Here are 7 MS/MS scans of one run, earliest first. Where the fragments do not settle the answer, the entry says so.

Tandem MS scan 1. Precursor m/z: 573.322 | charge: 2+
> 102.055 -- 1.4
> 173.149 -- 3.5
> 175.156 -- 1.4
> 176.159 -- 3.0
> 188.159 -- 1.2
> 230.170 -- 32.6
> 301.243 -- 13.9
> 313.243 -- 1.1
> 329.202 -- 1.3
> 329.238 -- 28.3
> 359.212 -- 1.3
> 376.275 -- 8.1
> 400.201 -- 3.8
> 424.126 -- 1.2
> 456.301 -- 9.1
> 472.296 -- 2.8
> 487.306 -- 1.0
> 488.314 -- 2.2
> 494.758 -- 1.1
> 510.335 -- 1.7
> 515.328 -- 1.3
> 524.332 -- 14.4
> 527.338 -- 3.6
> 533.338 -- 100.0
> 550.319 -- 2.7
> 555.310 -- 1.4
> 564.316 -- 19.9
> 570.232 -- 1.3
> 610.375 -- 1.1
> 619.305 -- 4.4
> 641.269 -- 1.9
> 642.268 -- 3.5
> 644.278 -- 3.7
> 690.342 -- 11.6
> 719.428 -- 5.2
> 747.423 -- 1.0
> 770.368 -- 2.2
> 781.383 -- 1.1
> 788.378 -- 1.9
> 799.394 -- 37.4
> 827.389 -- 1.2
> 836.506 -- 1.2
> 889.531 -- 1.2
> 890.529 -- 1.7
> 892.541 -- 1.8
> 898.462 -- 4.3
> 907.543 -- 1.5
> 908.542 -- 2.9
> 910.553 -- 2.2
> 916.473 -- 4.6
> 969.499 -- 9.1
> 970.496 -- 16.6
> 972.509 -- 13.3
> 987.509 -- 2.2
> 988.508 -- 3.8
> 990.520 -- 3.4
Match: not identified
Neutral mass: 1144.629 Da

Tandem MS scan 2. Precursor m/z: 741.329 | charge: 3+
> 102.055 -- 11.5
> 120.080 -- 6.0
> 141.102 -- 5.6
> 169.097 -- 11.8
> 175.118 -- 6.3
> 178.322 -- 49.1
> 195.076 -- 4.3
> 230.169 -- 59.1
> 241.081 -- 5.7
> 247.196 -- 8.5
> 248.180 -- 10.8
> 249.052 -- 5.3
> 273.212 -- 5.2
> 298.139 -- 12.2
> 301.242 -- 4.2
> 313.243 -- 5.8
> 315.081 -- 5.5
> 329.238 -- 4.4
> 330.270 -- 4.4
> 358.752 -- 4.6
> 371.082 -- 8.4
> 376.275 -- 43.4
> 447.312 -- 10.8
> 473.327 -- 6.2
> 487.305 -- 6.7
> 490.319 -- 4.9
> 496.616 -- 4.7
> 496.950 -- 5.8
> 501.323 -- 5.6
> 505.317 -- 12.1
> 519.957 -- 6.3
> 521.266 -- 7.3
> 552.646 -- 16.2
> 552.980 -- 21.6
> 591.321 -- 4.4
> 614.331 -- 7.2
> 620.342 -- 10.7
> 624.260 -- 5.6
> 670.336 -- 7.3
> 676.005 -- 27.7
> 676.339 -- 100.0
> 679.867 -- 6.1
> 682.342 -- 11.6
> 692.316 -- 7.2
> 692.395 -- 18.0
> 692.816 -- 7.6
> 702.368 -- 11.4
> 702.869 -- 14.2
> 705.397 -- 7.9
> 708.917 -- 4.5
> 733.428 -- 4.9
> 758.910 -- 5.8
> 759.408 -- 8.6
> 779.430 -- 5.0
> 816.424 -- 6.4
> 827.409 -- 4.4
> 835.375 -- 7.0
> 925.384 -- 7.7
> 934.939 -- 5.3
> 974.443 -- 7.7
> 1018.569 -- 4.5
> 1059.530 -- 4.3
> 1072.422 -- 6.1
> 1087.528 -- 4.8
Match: no confident match
Neutral mass: 2220.965 Da

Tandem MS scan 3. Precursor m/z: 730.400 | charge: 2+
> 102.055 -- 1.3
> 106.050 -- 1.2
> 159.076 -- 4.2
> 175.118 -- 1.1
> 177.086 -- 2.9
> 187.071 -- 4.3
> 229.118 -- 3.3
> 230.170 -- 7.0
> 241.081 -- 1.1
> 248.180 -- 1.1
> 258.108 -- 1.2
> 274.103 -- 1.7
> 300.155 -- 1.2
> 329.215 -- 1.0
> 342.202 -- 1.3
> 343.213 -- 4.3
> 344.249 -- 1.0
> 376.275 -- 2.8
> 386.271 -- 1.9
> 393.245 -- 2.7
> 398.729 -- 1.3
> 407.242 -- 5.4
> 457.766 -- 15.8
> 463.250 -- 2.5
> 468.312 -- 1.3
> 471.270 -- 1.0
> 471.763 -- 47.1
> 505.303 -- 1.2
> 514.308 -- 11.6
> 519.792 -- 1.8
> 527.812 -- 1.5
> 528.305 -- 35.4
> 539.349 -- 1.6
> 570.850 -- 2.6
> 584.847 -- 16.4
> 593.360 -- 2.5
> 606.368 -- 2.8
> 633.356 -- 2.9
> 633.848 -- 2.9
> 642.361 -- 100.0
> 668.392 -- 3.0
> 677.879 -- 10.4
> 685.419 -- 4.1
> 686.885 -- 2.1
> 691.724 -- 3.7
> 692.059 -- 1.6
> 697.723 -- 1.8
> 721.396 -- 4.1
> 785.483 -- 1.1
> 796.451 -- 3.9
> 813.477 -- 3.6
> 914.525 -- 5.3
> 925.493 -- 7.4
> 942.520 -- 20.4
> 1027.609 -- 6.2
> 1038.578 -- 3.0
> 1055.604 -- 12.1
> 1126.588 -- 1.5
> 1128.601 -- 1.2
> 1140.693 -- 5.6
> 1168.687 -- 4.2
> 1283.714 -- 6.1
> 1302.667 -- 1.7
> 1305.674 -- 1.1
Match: no confident match
Neutral mass: 1458.785 Da

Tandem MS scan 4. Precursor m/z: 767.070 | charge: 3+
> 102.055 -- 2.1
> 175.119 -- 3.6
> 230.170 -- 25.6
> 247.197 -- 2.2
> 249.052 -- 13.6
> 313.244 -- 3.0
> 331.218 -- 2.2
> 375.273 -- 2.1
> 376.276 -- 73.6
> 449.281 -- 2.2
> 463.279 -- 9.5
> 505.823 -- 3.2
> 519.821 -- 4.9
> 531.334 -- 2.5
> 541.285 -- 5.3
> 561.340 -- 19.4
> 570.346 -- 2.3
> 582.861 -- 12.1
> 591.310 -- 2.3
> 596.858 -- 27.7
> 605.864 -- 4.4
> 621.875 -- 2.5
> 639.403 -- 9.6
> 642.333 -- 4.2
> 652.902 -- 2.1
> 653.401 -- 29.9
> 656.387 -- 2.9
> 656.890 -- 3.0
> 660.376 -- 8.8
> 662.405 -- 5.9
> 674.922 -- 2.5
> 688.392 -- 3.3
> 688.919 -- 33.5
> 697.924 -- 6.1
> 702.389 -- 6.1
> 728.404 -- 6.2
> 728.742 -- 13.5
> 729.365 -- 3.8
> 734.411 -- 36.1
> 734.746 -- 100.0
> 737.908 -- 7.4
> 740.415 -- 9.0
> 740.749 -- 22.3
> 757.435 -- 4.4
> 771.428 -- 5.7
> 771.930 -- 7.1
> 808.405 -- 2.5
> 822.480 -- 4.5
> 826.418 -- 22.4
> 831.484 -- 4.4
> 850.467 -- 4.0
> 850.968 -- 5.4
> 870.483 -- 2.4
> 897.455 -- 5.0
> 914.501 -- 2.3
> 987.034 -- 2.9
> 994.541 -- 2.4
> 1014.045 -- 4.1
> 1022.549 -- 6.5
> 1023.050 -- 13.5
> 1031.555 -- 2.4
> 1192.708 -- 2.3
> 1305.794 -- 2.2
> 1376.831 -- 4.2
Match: (tmt)-TSLEPQK(tmt)S(ph)LGEESLSR
Probability correct: 90%
Modified residues: a TMT 6/10/11-plex tag on the N-terminus, a TMT 6/10/11-plex tag on K7 and phosphorylation on S8
Share of listed intensity explained: 17%
Bond coverage: 7 of 15
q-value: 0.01
Protein match: 1-phosphatidylinositol 4,5-bisphosphate phosphodiesterase beta-3 (Plcb3, P51432)
Neutral mass: 2298.188 Da
Annotation: 102.055 immonium E | 175.119 y1 | 230.170 tag ion | 331.218 b1 | 531.334 b3 | 591.310 y5 | 621.875 b7²⁺ | 656.387 b8-H3PO4²⁺ | 656.890 b8-H3PO4²⁺+i | 660.376 b4 | 734.411 p-H3PO4³⁺ | 757.435 b5 | 771.428 y12-H3PO4²⁺ | 771.930 y12-H3PO4²⁺+i | 870.483 b12-H3PO4²⁺

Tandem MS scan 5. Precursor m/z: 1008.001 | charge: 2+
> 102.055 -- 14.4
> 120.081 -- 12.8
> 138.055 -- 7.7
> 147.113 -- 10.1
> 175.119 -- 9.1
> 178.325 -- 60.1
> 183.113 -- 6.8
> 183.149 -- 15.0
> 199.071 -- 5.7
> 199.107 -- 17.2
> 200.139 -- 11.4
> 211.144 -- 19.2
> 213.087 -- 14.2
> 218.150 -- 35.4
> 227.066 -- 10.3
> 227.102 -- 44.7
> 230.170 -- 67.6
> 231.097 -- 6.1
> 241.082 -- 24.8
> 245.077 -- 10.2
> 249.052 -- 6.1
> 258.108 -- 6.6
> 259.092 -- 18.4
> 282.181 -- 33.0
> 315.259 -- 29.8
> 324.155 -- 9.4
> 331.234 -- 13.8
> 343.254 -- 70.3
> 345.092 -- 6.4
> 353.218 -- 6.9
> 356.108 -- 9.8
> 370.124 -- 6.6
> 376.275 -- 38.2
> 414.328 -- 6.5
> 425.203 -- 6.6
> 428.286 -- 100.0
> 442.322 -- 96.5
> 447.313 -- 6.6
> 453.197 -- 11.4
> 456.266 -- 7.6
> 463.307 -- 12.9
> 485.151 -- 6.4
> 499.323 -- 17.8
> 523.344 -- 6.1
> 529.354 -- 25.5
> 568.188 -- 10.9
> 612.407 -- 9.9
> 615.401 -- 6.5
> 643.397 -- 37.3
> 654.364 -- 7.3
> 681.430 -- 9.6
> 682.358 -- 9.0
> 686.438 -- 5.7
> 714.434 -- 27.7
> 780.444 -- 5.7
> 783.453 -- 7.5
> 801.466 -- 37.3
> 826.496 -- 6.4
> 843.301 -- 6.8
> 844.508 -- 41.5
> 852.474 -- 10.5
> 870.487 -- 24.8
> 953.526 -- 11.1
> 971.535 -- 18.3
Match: none found
Neutral mass: 2013.987 Da

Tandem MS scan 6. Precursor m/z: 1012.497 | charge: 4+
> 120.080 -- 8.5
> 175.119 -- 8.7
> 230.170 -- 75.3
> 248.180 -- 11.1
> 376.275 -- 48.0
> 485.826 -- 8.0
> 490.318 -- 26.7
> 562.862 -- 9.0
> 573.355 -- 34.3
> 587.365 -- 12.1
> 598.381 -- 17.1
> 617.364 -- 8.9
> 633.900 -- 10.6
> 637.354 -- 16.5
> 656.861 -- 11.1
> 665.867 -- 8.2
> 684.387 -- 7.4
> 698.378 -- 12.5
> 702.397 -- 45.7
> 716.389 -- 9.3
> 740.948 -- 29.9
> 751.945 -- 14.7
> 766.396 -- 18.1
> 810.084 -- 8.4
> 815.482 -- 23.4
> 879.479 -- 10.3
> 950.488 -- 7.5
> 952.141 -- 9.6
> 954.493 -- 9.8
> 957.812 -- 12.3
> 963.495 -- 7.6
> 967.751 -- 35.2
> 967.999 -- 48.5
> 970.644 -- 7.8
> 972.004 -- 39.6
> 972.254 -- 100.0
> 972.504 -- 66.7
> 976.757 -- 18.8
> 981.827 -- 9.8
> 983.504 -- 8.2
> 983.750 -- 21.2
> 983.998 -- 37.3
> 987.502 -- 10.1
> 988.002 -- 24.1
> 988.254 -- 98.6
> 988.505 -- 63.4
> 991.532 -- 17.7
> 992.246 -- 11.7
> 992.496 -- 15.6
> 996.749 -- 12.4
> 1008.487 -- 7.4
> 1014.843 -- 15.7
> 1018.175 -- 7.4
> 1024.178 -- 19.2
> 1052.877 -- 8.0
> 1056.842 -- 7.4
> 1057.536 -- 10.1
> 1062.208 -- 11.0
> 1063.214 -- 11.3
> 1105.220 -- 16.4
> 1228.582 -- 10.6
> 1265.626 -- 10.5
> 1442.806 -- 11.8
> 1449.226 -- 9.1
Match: no peptide assigned
Neutral mass: 4045.959 Da

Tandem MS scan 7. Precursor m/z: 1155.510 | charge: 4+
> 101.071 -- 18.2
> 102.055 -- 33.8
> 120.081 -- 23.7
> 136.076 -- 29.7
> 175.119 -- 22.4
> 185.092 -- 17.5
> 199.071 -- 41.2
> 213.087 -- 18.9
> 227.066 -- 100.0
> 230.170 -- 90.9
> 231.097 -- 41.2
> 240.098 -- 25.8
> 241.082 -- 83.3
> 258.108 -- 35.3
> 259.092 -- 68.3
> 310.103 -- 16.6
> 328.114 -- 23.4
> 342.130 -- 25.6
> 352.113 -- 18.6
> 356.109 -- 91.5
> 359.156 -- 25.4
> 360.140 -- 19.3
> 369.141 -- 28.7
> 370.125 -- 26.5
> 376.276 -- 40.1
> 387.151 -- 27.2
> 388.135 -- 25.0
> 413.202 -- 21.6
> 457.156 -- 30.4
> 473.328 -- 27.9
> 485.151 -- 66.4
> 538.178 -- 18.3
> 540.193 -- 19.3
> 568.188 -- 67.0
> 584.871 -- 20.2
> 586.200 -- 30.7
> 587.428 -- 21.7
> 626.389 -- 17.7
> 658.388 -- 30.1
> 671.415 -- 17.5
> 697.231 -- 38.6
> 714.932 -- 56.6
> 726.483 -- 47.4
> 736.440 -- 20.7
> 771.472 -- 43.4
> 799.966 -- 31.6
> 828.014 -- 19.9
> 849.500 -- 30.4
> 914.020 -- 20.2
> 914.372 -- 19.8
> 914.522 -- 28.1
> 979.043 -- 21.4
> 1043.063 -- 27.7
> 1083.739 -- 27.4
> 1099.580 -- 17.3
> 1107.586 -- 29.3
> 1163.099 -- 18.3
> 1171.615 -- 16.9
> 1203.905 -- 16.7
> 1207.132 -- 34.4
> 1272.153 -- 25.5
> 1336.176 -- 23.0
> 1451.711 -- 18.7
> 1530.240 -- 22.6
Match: no confident match
Neutral mass: 4618.011 Da

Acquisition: Taxonomy: Mus musculus. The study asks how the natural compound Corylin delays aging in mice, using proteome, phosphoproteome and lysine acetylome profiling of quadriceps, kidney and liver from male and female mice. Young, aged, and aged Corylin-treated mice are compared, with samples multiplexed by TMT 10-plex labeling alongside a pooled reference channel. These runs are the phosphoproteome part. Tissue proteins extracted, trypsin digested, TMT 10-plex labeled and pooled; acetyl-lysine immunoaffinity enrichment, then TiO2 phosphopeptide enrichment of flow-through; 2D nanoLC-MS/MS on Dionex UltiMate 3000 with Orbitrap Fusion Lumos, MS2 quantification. Experimental condition: strain: C57BL/6J; material: quadriceps muscle; extract: TiO2 phosphopeptide enrichment (acetyl-lysine flow-through); sex: female; mixed groups: young, aged, aged + Corylin, pooled reference. Digestion enzyme: trypsin. Tandem mass spectra were obtained on Orbitrap Fusion Lumos.